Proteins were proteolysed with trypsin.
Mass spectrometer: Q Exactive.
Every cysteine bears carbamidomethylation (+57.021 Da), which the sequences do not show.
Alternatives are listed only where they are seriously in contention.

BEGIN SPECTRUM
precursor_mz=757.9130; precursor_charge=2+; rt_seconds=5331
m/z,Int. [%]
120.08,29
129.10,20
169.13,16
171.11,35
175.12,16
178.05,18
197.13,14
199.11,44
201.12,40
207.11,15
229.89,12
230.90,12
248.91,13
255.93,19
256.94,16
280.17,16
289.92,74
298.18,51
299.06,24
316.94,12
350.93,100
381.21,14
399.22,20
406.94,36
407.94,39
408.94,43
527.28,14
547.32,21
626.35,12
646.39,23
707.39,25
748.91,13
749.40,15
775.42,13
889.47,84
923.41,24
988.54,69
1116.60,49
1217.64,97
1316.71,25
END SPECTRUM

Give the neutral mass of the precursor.
1513.811 Da. Working: subtract the proton mass 1.00728 from the m/z, then multiply by 2.

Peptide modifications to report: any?
No, nothing to report.

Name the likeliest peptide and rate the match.
TPVTQVNEVTGTLR (confidence 0.99)

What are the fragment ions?
y11 1217.64
y8 889.47
y9 988.54
b3 298.18
y10 1116.60
b2 199.11
internal VT 201.12
a2 171.11
y12 1316.71
y13^2 707.39
y6 646.39
y5 547.32
b4 399.22
internal PV-CO 169.13
b3-H2O 280.17
y1 175.12
parent-NH3^2 749.40
b5 527.28
b4-H2O 381.21
internal PV 197.13
parent-H2O^2 748.91
y7 775.42
b6 626.35

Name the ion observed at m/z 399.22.
You are looking at b4 at m/z 399.22, which corresponds to the first 4 residues (TPVT), charge 1+.

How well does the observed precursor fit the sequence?
The calculated m/z is 757.9123, so the error is +0.9 ppm.

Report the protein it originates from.
Large ribosomal subunit protein mL49 (MRPL49, Q13405, Homo sapiens), residues 135 to 148.

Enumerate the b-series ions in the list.
b2, b3, b4, b5 and b6.